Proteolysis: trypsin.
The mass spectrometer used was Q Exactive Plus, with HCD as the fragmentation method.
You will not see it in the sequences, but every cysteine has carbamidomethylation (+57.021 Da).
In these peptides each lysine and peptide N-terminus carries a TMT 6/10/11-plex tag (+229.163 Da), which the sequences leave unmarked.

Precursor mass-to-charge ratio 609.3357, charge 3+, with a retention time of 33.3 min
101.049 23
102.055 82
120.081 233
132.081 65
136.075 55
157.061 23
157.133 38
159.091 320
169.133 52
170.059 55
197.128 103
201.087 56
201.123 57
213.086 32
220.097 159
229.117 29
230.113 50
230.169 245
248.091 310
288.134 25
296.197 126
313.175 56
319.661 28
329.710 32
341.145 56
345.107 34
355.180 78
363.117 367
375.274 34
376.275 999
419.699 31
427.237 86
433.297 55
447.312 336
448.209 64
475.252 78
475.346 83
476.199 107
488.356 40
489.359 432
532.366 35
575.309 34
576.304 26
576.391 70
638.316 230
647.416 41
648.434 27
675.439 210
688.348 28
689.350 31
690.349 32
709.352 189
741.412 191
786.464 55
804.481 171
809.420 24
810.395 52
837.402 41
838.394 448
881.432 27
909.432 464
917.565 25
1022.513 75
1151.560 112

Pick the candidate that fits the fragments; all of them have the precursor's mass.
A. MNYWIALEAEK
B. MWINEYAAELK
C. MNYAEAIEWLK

(C)

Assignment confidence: 99%
Annotated peaks:
- 376.275: y1
- 909.432: b6
- 838.394: b5
- 489.359: y2
- 159.091: imm(W)
- 230.169: intact tag
- 638.316: b3
- 675.439: y3
- 709.352: b4
- 804.481: y4
- 1151.560: b8
- 102.055: imm(E)
- 475.252: b2
- 1022.513: b7
- 201.087: internal-AE
- 136.075: imm(Y)
- 786.464: y4-H2O
- 810.395: a5
- 329.710: y3-NH3^2
- 881.432: a6
- 917.565: y5